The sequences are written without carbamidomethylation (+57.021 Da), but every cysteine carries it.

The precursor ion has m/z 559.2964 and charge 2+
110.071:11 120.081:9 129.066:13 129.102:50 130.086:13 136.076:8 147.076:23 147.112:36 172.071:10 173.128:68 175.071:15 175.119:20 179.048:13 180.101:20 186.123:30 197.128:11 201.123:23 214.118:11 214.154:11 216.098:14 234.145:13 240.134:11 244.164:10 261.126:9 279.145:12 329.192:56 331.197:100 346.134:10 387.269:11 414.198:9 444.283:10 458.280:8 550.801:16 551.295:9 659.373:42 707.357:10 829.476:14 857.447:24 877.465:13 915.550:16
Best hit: SSNGLSQIPSK
Reliability: firm, 99%
Monoisotopic mass: 1116.5775 Da; Precursor mass error: +0.7 ppm; Bond coverage: 8 of 10; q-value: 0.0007; Precursor neutral mass: 1116.578 Da
Assigned peaks:
y1: 147.11
y2: 234.15
y3: 331.20
y4: 444.28
y6: 659.37
y8: 829.48
b2: 175.07
b4: 346.13
y1-H2O: 129.10
y1-NH3: 130.09
a2: 147.08

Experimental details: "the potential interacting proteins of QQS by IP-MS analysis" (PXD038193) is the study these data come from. The sample was taken from Arabidopsis thaliana. Recorded for this sample: material: anthers; time: flower stage 12-15; genotype: QQS overexpression (35S:QQS-Flag); extract: anti-FLAG immunoprecipitation. Protease: trypsin. Spectra were acquired by HCD fragmentation; the instrument was LTQ.